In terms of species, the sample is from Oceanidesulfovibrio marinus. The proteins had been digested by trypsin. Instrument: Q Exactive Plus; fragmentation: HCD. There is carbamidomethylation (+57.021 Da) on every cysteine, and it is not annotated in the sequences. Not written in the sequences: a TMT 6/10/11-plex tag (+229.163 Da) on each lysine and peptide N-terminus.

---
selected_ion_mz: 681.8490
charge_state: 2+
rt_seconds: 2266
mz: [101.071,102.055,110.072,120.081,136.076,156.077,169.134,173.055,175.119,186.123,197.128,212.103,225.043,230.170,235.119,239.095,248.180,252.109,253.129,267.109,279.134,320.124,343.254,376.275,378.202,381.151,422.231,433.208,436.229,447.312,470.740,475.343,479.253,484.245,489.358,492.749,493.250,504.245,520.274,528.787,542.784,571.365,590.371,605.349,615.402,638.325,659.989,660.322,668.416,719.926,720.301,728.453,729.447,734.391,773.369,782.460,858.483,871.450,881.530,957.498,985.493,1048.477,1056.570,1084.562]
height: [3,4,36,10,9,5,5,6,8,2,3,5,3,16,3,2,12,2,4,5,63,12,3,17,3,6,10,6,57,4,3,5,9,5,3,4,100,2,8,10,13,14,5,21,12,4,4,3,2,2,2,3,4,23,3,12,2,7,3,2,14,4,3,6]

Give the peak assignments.
m/z 279.134: y2+
m/z 378.202: y3+
m/z 605.349: b3+
m/z 734.391: b4+
m/z 871.450: b5+
m/z 436.229: b5++
m/z 985.493: b6+
m/z 493.250: b6++
m/z 1084.562: b7+
m/z 542.784: b7++
m/z 484.245: b6-H2O++
m/z 957.498: a6+
m/z 1056.570: a7+
m/z 169.134: int VP-CO
m/z 197.128: int VP
m/z 252.109: int HN
m/z 267.109: int EH
m/z 381.151: int EHN
m/z 102.055: imm(E)
m/z 110.072: imm(H)
m/z 120.081: imm(F)
m/z 136.076: imm(Y)
m/z 230.170: intact tag

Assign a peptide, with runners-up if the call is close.
* FLDEHNVPY [90%]

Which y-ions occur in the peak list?
y2 and y3.

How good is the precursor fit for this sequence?
Against the calculated m/z of 681.8482, the error is +1.2 ppm.